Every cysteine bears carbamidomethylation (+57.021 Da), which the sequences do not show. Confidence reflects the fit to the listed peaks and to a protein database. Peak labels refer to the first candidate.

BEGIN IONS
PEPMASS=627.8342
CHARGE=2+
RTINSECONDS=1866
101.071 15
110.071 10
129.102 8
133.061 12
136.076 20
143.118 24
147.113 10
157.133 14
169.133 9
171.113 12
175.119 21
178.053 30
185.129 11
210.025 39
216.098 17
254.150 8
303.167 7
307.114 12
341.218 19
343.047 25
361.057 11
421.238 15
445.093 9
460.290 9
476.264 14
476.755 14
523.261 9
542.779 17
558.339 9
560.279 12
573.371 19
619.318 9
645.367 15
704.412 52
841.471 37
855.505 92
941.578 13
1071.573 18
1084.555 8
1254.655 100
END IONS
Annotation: [(175.12, "y1 +R"), (460.29, "y4 +ATL"), (573.37, "y5 +L"), (704.41, "y6 +M"), (841.47, "y7 +H"), (421.24, "y7^2+"), (1084.56, "y9 +DQ"), (542.78, "y9^2+"), (171.11, "b2 +GI"), (476.26, "y8-H2O^2+"), (476.76, "y8-NH3^2+"), (143.12, "a2"), (619.32, "precursor-NH3^2+"), (1254.66, "precursor"), (101.07, "Imm-Q"), (110.07, "Imm-H")]
Putative peptide: GIDQHMLATLR
Match probability: 99%
PTMs: none; Theoretical neutral mass: 1253.6550 Da; Error: -1.0 ppm; Matched intensity: 47%; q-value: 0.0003; Measured neutral mass: 1253.654 Da

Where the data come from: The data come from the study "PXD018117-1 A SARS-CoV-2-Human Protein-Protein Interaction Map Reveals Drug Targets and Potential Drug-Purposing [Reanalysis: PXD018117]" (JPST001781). Digested with trypsin. MS instrument: Q Exactive Plus.